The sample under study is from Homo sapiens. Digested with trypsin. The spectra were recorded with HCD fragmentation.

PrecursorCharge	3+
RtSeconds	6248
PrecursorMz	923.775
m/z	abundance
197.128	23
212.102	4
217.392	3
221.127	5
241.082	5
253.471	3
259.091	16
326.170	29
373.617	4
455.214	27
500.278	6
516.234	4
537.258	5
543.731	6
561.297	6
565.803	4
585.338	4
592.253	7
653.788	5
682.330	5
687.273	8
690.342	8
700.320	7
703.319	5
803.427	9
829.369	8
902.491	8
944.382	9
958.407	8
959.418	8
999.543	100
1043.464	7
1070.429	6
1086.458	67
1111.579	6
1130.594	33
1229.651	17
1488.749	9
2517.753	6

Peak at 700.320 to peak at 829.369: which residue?
That is a gap of 129.049, so it matches glutamate (E) (residue mass 129.043).

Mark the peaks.
y4 = 561.297; y5 +E = 690.342; y6 +L = 803.427; y7 +V = 902.491; y8 +P = 999.543; y8²⁺ = 500.278; y9 +M = 1130.594; y9²⁺ = 565.803; y10 +V = 1229.651; b4 = 537.258; b5 +Y = 700.320; b6 +E = 829.369; b7 +E = 958.407; b8 +Q = 1086.458; b8²⁺ = 543.731; b9²⁺ +P = 592.253; internal-PV = 197.128; internal-EE-H2O = 241.082; internal-EE = 259.091; internal-PVE = 326.170; internal-PVEE = 455.214; b7 13C = 959.418

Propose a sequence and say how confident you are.
  [Carbamyl]-VWAHYEEQPVEEVMPVLEEKER (0.99)

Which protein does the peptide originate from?
Staphylococcal nuclease domain-containing protein 1 (SND1, Q7KZF4), residues 657 to 678.

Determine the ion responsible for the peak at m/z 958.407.
The annotation at m/z 958.407 is b7, which stands for the first 7 residues (VWAHYEE), charge 1+.